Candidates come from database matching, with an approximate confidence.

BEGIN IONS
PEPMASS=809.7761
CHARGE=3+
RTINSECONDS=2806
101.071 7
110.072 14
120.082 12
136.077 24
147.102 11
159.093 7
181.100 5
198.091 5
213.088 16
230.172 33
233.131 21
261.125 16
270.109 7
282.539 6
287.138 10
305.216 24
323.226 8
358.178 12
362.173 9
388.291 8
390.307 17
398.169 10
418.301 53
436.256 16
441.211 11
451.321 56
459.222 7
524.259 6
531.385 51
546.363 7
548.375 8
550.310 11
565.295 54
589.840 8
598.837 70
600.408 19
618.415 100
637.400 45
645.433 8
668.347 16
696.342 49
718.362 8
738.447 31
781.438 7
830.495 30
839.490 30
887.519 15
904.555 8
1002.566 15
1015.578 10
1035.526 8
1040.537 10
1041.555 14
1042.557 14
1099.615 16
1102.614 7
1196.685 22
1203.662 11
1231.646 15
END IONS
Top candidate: (+304.21)-LLSPDGQSEPPYTTWK(+304.21)
How sure: 0.99
Calculated monoisotopic mass: 2426.2979 Da | Cleavages seen: 14 of 15 | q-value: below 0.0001 | Protein match: Nocturnin (Noct, O35710) | Location: 348-363 | Residues whose order the peaks leave open: P4-D5
Explained peaks:
imm Q	101.071
imm Y	136.077
imm W	159.093
int. PD	213.088
int. PY-CO	233.131
int. PY	261.125
int. PDG	270.109
whole tag	305.216
int. PPY	358.178
int. PYT	362.173
a1	390.307
int. PDGQ	398.169
b1	418.301
y1	451.321
int. PPYT	459.222
b2	531.385
y6++	550.310
y7++	598.837
b3-H2O	600.408
b3	618.415
y2	637.400
y3	738.447
b5	830.495
y4	839.490
b6	887.519
y5	1002.566
b7	1015.578
y6	1099.615
b8	1102.614
a9	1203.662
b9	1231.646

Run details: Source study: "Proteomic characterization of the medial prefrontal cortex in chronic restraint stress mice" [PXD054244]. Taxon: Mus musculus. The sample: material: medial prefrontal cortex. Digestion enzyme: trypsin. Instrument = Orbitrap Fusion Lumos.